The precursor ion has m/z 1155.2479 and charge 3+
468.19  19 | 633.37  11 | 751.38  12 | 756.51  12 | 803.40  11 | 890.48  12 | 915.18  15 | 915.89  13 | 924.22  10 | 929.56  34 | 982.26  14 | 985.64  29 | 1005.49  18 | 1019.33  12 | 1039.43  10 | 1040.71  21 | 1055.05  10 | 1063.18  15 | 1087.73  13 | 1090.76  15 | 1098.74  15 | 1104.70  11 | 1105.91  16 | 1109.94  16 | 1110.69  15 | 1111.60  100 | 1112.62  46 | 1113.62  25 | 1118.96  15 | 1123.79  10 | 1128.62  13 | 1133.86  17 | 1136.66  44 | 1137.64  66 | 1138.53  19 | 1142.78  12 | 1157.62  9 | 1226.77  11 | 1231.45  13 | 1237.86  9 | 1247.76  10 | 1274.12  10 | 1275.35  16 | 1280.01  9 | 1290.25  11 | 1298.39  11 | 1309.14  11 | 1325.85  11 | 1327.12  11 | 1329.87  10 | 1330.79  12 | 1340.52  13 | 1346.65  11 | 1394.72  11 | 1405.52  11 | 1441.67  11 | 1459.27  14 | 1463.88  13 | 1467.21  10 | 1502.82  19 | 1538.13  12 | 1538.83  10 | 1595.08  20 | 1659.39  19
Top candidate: QLQEQHYQQYMQQLYQVQLAQQQAALQK selected as M+1 (prob. 90%)
Mods: none; Theoretical neutral mass: 3461.7150 Da; Order taken from the database: Q1-Y10, M11-Q12, Q13-L14, A25-L26, Q27-K28
Annotated peaks:
803.40	b12²⁺
924.22	b14²⁺
929.56	y16²⁺
985.64	y9
1005.49	b15²⁺
1098.74	y10
1118.96	b17²⁺
1226.77	y11
1275.35	b20²⁺
1325.85	y12
1346.65	b10
1467.21	b23²⁺
1502.82	b24²⁺
1538.13	b25²⁺ or y25-H2O²⁺
1595.08	b26²⁺

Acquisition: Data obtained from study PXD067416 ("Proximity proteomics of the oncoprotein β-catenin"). The sample derives from Homo sapiens. The sample: strain: HEK293T; material: cells, streptavidin pull-down of biotinylated proteins; treatment: biotin; dose: 50 µM biotin; time: 18 h biotin labelling; medium: DMEM with 10% fetal bovine serum. Proteolysis: trypsin. Instrument and fragmentation method: LTQ Orbitrap Velos, CID. Low-resolution MS/MS; allow 0.5 m/z on fragment masses.